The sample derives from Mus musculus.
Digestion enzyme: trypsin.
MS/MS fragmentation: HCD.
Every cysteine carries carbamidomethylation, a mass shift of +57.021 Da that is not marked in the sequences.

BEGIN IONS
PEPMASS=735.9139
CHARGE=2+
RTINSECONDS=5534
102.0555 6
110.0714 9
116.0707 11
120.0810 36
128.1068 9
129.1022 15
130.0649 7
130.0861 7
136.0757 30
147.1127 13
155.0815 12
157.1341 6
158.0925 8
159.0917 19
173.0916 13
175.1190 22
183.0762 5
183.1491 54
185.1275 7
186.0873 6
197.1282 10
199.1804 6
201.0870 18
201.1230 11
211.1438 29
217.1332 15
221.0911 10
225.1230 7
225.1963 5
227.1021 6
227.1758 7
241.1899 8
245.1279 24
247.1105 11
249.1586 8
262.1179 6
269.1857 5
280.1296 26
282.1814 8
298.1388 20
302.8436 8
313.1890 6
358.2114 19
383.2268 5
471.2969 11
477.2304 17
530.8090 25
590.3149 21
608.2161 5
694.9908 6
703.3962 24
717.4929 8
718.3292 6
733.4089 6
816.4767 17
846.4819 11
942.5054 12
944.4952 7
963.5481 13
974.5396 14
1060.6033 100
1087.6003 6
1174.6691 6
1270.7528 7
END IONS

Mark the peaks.
147.11	y1
477.23	y5
590.31	y6
703.40	y7
816.48	y8
963.55	y9
1060.60	y10
530.81	y10^2
1270.75	y12
201.09	b2
298.14	b3
129.10	y1-H2O
130.09	y1-NH3
183.08	b2-H2O
280.13	b3-H2O
102.06	a1
173.09	a2
183.15	PL-CO internal
199.18	IL-CO internal
211.14	PL internal
217.13	PF-CO internal
227.18	IL internal
245.13	PF internal
282.18	APL internal
358.21	LPF internal
471.30	LPFI internal
120.08	immonium F

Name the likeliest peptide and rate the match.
{"EAPLPFILLGGSEK": "very strong"}

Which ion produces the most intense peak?
That's y10 at m/z 1060.6033, in other words the last 10 residues (PFILLGGSEK), charge 1+.

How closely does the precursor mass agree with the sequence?
That is an error of +0.2 ppm, since the calculated m/z is 735.9138.